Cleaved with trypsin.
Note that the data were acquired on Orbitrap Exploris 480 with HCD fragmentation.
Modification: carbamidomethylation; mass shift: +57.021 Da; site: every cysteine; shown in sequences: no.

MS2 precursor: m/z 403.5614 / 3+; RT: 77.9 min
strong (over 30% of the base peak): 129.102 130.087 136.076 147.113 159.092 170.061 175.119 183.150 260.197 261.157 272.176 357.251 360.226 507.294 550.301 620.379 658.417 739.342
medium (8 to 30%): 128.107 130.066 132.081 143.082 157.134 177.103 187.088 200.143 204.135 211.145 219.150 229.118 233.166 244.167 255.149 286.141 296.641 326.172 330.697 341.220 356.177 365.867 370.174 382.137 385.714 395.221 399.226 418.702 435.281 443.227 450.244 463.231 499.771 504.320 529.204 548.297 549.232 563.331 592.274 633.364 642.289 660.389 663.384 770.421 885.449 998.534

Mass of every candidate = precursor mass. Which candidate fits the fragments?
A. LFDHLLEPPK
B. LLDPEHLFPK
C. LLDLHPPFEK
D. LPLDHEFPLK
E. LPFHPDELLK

D
The matched b and y ions number 5 for A, 6 for B, 2 for C, 13 for D and 7 for E.

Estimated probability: 0.99
Ion assignments: {"147.113": "y(1)", "260.197": "y(2)", "357.251": "y(3)", "504.320": "y(4)", "633.364": "y(5)", "770.421": "y(6)", "385.714": "y(6)²⁺", "885.449": "y(7)", "443.227": "y(7)²⁺", "998.534": "y(8)", "499.771": "y(8)²⁺", "548.297": "y(9)²⁺", "365.867": "y(9)³⁺", "211.145": "b(2)", "129.102": "y(1)-H2O", "130.087": "y(1)-NH3", "183.150": "a(2)", "326.172": "internal-PLD", "382.137": "internal-DHE", "463.231": "internal-PLDH", "529.204": "internal-DHEF", "592.274": "internal-PLDHE", "739.342": "internal-PLDHEF"}